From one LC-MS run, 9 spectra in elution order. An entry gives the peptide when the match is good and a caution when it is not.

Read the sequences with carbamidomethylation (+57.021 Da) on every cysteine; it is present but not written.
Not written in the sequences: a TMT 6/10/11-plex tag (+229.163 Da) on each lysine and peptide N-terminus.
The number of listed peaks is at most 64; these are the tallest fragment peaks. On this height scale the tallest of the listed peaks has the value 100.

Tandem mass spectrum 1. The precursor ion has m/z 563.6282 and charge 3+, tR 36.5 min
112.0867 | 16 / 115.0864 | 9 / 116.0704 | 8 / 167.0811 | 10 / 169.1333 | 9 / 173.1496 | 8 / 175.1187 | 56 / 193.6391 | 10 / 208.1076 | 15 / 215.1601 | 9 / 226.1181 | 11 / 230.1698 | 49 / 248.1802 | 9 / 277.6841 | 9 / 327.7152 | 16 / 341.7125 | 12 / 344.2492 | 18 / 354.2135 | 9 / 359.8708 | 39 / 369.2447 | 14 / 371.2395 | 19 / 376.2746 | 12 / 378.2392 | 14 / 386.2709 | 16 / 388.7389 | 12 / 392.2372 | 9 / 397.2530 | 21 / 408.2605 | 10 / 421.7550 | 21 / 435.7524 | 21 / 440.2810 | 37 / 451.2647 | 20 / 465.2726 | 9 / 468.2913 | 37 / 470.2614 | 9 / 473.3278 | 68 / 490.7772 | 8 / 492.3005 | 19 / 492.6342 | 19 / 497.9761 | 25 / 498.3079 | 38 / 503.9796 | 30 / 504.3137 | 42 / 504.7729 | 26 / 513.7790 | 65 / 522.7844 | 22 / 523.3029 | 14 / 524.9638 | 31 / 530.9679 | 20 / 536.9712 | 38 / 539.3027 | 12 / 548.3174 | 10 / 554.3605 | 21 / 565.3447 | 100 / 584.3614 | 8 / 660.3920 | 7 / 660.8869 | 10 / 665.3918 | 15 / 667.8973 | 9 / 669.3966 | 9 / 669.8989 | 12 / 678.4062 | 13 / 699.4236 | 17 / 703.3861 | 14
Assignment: RAPQTSSS[+79.9663]PPPVR, 0.60 or RAPQTSS[+79.9663]SPPPVR, 0.30 or RAPQTS[+79.9663]SSPPPVR, 0.05
From protein: Serine/arginine repetitive matrix protein 1 (SRRM1, Q8IYB3)
Protein positions: 689-701
Assigned peaks (top candidate): 175.1187 y1 | 371.2395 y3 | 468.2913 y4 | 565.3447 y5 | 386.2709 b1 | 193.6391 b1++ | 554.3605 b3 | 277.6841 b3++ | 341.7125 b4++ | 392.2372 b5++ | 435.7524 b6++ | 354.2135 y3-NH3 | 451.2647 y4-NH3 | 548.3174 y5-NH3 | 440.2810 b2-NH3 | 665.3918 b4-NH3 | 470.2614 b7-H2O++ | 513.7790 b8-H3PO4++ | 530.9679 precursor-H3PO4+++ | 112.0867 imm. R-NH3 | 230.1698 whole tag

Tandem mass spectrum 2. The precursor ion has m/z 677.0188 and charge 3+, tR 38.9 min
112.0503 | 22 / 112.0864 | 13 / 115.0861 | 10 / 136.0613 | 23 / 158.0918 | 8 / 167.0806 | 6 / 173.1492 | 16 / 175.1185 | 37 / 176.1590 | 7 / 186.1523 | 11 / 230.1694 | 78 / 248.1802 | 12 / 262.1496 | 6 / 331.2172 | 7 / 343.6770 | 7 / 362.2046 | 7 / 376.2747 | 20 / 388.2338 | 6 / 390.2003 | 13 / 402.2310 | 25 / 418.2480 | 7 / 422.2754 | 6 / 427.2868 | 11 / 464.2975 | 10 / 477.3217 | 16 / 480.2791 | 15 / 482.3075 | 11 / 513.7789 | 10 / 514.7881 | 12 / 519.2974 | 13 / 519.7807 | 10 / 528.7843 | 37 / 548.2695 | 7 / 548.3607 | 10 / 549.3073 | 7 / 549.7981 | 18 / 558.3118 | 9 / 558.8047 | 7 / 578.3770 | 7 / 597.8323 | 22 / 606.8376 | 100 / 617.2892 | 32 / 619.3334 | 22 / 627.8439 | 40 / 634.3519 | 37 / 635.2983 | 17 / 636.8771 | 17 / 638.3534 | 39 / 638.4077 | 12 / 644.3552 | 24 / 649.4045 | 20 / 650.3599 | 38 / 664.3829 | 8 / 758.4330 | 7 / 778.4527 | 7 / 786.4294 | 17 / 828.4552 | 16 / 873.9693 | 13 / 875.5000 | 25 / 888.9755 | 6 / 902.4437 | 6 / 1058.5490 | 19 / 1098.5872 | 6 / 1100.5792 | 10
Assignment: TSTQRPSS[+79.9663]PETATK, 0.85 or TSTQRPS[+79.9663]SPETATK, 0.15
From protein: Serine/arginine repetitive matrix protein 2 (SRRM2, Q9UQ35)
Protein positions: 316-329
Assigned peaks (top candidate): 376.2747 y1 | 477.3217 y2 | 548.3607 y3 | 649.4045 y4 | 778.4527 y5 | 875.5000 y6 | 331.2172 b1 | 418.2480 b2 | 519.2974 b3 | 402.2310 b5++ | 786.4294 b5-NH3 | 528.7843 b8-H3PO4++ | 617.2892 b9-H2O++ | 644.3552 precursor-H3PO4+++ | 112.0864 imm. R-NH3 | 230.1694 whole tag

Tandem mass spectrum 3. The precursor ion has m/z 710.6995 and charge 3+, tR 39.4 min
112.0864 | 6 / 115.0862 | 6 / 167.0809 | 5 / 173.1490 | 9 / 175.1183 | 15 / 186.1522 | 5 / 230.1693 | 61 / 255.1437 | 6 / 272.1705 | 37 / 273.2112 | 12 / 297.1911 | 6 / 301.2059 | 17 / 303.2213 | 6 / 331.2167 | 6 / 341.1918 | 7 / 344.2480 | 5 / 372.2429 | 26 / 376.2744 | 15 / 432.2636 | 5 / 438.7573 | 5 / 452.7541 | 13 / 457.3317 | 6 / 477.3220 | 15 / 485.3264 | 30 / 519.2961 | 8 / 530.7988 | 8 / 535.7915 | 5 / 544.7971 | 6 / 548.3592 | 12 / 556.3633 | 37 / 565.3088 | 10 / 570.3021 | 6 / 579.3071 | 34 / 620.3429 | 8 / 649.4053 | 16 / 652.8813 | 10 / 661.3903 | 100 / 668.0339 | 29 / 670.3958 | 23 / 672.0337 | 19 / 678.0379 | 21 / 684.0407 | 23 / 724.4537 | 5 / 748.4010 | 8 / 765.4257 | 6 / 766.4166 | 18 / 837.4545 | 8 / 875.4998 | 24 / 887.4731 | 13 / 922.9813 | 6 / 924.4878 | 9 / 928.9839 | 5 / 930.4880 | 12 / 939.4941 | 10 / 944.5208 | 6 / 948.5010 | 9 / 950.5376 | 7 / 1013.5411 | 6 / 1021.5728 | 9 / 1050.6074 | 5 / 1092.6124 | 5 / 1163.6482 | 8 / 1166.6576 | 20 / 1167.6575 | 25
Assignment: TTSTQRPSS[+79.9663]PETATK, 0.90 or TTSTQRPS[+79.9663]SPETATK, 0.10
From protein: Serine/arginine repetitive matrix protein 2 (SRRM2, Q9UQ35)
Protein positions: 315-329
Assigned peaks (top candidate): 376.2744 y1 | 477.3220 y2 | 548.3592 y3 | 649.4053 y4 | 875.4998 y6 | 331.2167 b1 | 432.2636 b2 | 519.2961 b3 | 620.3429 b4 | 748.4010 b5 | 452.7541 b6++ | 544.7971 b8++ | 944.5208 y7-H3PO4 | 887.4731 b6-NH3 | 535.7915 b8-H2O++ | 579.3071 b9-H3PO4++ | 303.2213 a1 | 678.0379 precursor-H3PO4+++ | 341.1918 int. RPS | 112.0864 imm. R-NH3 | 230.1693 whole tag

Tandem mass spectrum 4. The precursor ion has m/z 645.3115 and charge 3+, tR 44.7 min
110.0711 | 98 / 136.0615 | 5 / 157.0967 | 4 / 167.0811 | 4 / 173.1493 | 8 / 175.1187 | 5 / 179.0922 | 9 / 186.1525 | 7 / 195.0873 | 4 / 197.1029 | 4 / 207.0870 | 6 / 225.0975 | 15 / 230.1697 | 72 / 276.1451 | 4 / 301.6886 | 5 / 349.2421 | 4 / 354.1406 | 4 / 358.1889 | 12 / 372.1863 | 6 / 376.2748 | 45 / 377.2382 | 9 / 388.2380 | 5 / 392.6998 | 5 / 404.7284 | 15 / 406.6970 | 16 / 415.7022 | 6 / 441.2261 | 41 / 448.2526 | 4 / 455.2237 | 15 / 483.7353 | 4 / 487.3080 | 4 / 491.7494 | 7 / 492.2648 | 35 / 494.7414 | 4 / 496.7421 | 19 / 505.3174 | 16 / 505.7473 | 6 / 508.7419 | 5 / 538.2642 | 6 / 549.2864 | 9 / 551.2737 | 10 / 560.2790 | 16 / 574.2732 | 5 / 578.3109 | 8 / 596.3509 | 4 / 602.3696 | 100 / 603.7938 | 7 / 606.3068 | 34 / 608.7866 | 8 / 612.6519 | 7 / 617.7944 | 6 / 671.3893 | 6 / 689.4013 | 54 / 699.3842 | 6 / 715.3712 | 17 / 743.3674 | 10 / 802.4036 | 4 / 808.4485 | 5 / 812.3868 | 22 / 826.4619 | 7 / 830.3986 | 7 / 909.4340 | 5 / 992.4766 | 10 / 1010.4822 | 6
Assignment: FN[+0.9840]GGHS[+79.9663]PTHSPEK, 0.65 or something unlisted, 0.35
Assigned peaks: 376.2748 y1 | 505.3174 y2 | 602.3696 y3 | 301.6886 y3++ | 689.4013 y4 | 826.4619 y5 | 377.2382 b1 | 492.2648 b2 | 549.2864 b3 | 606.3068 b4 | 743.3674 b5 | 372.1863 b5++ | 487.3080 y2-H2O | 671.3893 y4-H2O | 808.4485 y5-H2O | 404.7284 y5-H2O++ | 812.3868 b6-H3PO4 | 406.6970 b6-H3PO4++ | 909.4340 b7-H3PO4 | 455.2237 b7-H3PO4++ | 1010.4822 b8-H3PO4 | 505.7473 b8-H3PO4++ | 574.2732 b9-H3PO4++ | 617.7944 b10-H3PO4++ | 349.2421 a1 | 578.3109 a4 | 715.3712 a5 | 612.6519 precursor-H3PO4+++ | 195.0873 int. GH | 197.1029 int. HS-CO | 207.0870 int. HS-H2O | 225.0975 int. HS | 110.0711 imm. H | 230.1697 whole tag

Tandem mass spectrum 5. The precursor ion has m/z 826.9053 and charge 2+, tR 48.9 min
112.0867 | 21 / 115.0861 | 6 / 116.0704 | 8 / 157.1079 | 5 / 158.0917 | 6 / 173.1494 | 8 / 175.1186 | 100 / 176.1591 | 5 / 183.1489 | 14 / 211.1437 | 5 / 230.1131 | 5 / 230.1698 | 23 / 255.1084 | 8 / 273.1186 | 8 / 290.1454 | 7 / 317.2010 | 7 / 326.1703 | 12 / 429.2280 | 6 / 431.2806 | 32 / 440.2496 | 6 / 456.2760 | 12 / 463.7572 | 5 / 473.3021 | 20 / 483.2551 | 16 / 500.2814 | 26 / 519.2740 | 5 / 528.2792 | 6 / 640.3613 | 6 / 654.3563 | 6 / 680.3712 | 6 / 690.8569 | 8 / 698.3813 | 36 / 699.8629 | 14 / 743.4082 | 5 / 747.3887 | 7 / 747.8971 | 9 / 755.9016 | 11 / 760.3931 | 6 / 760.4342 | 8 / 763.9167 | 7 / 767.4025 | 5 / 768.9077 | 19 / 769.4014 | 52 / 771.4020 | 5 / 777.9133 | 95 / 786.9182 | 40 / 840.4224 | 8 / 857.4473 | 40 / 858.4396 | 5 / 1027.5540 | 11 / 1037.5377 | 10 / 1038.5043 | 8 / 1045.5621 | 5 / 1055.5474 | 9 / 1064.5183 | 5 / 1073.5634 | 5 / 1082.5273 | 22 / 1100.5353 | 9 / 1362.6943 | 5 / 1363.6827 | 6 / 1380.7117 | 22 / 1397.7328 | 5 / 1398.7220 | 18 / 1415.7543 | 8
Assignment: SRPSMS[+79.9663]PTPLDR, 0.99
From protein: Serine/arginine repetitive matrix protein 2 (SRRM2, Q9UQ35)
Protein positions: 2118-2129
Assigned peaks: 175.1186 y1 | 290.1454 y2 | 500.2814 y4 | 698.3813 y6 | 317.2010 b1 | 473.3021 b2 | 157.1079 y1-H2O | 158.0917 y1-NH3 | 273.1186 y2-NH3 | 483.2551 y4-NH3 | 680.3712 y6-H2O | 767.4025 y7-H3PO4 | 1082.5273 y10-H3PO4 | 456.2760 b2-NH3 | 640.3613 b4-NH3 | 771.4020 b5-NH3 | 857.4473 b6-H3PO4 | 429.2280 b6-H3PO4++ | 1055.5474 b8-H3PO4 | 528.2792 b8-H3PO4++ | 1380.7117 b11-H3PO4 | 690.8569 b11-H3PO4++ | 777.9133 precursor-H3PO4++ | 183.1489 int. PL-CO | 211.1437 int. PL | 326.1703 int. PLD | 112.0867 imm. R-NH3 | 230.1698 whole tag

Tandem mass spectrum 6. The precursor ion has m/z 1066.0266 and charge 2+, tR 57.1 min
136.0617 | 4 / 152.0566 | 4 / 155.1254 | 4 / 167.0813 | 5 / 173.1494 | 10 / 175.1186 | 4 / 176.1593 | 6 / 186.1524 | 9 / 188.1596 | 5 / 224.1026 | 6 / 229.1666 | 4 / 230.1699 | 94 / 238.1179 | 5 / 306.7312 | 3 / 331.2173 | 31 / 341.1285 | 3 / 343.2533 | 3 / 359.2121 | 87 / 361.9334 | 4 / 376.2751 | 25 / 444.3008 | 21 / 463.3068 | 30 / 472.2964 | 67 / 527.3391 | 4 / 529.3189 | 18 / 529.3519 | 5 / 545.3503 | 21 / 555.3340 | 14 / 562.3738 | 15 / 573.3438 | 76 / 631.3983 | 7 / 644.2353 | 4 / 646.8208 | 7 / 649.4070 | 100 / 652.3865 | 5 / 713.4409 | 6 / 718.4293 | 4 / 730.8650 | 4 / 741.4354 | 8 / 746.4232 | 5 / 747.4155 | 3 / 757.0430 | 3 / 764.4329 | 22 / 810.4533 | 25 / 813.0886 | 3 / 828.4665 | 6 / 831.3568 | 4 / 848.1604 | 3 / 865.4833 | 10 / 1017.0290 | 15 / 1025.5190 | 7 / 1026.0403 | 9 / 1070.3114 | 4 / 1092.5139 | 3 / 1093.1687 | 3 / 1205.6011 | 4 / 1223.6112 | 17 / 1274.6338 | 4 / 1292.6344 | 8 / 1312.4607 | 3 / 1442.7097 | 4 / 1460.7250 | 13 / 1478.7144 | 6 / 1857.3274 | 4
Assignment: ELTPASPT[+79.9663]CTN[+0.9840]SVSK, 0.90
From protein: DNA excision repair protein ERCC-5 (ERCC5, P28715)
Protein positions: 521-535
Assigned peaks: 376.2751 y1 | 463.3068 y2 | 562.3738 y3 | 649.4070 y4 | 764.4329 y5 | 865.4833 y6 | 1025.5190 y7 | 359.2121 b1 | 472.2964 b2 | 573.3438 b3 | 741.4354 b5 | 828.4665 b6 | 631.3983 y4-H2O | 746.4232 y5-H2O | 1205.6011 y9-H3PO4 | 1292.6344 y10-H3PO4 | 646.8208 y10-H3PO4++ | 1460.7250 y12-H3PO4 | 730.8650 y12-H3PO4++ | 555.3340 b3-H2O | 652.3865 b4-H2O | 810.4533 b6-H2O | 331.2173 a1 | 444.3008 a2 | 545.3503 a3 | 713.4409 a5 | 1017.0290 precursor-H3PO4++ | 230.1699 whole tag

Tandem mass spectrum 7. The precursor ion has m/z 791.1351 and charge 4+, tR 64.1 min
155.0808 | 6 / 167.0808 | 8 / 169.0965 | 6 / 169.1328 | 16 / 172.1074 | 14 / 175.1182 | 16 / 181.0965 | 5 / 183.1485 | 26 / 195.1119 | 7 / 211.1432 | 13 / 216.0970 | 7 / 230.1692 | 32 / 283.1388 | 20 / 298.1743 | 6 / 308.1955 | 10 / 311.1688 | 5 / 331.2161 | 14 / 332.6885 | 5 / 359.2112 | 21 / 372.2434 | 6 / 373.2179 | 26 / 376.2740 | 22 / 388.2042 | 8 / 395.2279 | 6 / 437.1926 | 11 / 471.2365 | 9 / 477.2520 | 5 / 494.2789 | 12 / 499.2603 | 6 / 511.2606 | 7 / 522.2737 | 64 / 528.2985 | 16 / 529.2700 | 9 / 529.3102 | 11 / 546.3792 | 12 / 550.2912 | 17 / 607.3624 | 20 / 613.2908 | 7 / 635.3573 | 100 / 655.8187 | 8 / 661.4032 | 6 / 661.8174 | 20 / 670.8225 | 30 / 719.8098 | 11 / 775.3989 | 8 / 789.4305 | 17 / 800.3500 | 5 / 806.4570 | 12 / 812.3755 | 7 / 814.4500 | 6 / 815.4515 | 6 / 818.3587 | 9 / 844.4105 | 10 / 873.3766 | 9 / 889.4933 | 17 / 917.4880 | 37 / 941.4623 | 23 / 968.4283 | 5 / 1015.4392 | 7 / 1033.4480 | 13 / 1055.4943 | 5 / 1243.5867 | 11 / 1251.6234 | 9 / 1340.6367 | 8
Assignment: HGGS[+79.9663]PQPLATTPLSQEPVNPPSEASPTR, 0.90
From protein: Serine/arginine repetitive matrix protein 2 (SRRM2, Q9UQ35)
Protein positions: 374-401
Assigned peaks: 175.1182 y1 | 373.2179 y3 | 844.4105 y8 | 941.4623 y9 | 471.2365 y9++ | 1251.6234 y12 | 873.3766 b6 | 437.1926 b6++ | 550.2912 b4-H3PO4 | 775.3989 b6-H3PO4 | 388.2042 b6-H3PO4++ | 230.1692 whole tag

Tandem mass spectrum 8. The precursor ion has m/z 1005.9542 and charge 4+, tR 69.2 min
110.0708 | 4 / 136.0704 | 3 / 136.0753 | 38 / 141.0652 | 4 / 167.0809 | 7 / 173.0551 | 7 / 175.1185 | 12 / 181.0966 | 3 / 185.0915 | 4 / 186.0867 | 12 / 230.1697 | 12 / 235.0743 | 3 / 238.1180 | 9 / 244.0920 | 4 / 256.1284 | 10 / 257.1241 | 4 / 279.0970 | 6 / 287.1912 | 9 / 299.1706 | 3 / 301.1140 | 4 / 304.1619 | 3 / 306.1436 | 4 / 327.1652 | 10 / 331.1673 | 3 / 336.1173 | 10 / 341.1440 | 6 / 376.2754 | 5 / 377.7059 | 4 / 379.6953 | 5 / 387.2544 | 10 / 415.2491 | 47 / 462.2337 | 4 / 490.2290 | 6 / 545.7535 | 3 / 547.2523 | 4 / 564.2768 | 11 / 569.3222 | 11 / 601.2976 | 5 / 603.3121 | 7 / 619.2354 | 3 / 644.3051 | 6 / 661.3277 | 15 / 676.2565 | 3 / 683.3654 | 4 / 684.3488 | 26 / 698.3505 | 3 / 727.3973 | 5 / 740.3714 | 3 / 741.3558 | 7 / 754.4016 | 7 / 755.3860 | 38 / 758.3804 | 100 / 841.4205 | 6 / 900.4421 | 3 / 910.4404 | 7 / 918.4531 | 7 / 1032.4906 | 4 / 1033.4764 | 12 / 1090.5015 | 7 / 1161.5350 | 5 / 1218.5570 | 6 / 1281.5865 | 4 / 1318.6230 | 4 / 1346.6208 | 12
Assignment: GQPGN[+0.9840]AYDGAGQPSAAY[+79.9663]LSM[+15.9949]SQGAVANANSTPPPYER, 0.90
From protein: RNA-binding protein 14 (RBM14, Q96PK6)
Protein positions: 542-578
Assigned peaks: 175.1185 y1 | 304.1619 y2 | 564.2768 y4 | 661.3277 y5 | 331.1673 y5++ | 758.3804 y6 | 379.6953 y6++ | 287.1912 b1 | 415.2491 b2 | 569.3222 b4 | 684.3488 b5 | 755.3860 b6 | 918.4531 b7 | 1033.4764 b8 | 1090.5015 b9 | 1161.5350 b10 | 1218.5570 b11 | 1346.6208 b12 | 547.2523 y4-NH3 | 644.3051 y5-NH3 | 740.3714 y6-H2O | 741.3558 y6-NH3 | 841.4205 y7-H2O | 900.4421 b7-H2O | 387.2544 a2 | 727.3973 a6 | 1318.6230 a12 | 167.0809 int. PS-H2O | 173.0551 int. GN[+0.9840] | 185.0915 int. PS | 186.0867 int. GQ | 235.0743 int. SM[+15.9949] | 238.1180 int. PSA-H2O | 244.0920 int. GN[+0.9840]A | 256.1284 int. PSA | 257.1241 int. AGQ | 279.0970 int. YD | 299.1706 int. GAVA | 301.1140 int. DGAG | 327.1652 int. PSAA | 336.1173 int. YDG | 341.1440 int. PGN[+0.9840]A | 619.2354 int. PGN[+0.9840]AYD | 136.0753 imm. Y | 230.1697 whole tag

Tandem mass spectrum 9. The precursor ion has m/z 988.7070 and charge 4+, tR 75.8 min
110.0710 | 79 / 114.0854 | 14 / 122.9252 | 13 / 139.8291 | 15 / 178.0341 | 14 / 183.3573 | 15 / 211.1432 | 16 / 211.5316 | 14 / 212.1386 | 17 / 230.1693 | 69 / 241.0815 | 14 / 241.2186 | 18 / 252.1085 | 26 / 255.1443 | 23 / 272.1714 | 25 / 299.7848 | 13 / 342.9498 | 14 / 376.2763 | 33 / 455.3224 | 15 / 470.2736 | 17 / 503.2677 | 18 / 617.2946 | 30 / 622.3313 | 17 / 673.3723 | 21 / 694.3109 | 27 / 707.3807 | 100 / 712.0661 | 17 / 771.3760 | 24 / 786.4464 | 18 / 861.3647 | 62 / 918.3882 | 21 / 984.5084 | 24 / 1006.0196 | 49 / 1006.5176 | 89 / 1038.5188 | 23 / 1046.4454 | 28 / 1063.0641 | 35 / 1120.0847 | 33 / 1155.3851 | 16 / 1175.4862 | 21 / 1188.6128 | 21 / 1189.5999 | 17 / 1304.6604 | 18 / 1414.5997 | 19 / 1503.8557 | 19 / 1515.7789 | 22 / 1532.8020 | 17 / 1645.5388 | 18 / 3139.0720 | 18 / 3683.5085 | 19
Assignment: EEEEDGQEGSIHNLPLVTSQRPFY[+79.9663]DGPM[+15.9949]PTPR isolated at M+1, 0.70 or EEEEDGQEGS[+79.9663]IHNLPLVTSQRPFYDGPM[+15.9949]PTPR isolated at M+1, 0.05 or something unlisted, 0.25
Assigned peaks (top candidate): 272.1714 y2 | 470.2736 y4 | 771.3760 y7 | 617.2946 b3 | 861.3647 b5 | 918.3882 b6 | 1046.4454 b7 | 1175.4862 b8 | 255.1443 y2-NH3 | 707.3807 y7-CH4SO | 1414.5997 b11-H2O | 110.0710 imm. H | 230.1693 whole tag

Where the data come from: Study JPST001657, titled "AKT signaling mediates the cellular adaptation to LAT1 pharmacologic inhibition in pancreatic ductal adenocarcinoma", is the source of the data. The sample under study is from Homo sapiens. The study asks how pancreatic cancer cells adapt to pharmacologic inhibition of the amino acid transporter LAT1. MIA PaCa-2 cells were treated with the LAT1 inhibitor JPH203, and a second experiment combined it with the AKT inhibitor MK-2206. Each experiment is one TMT-multiplexed set: the phosphoproteomics set was enriched by IMAC and run as several fractions, and the combination set was run as two runs. Protease: trypsin. The instrument was Q Exactive.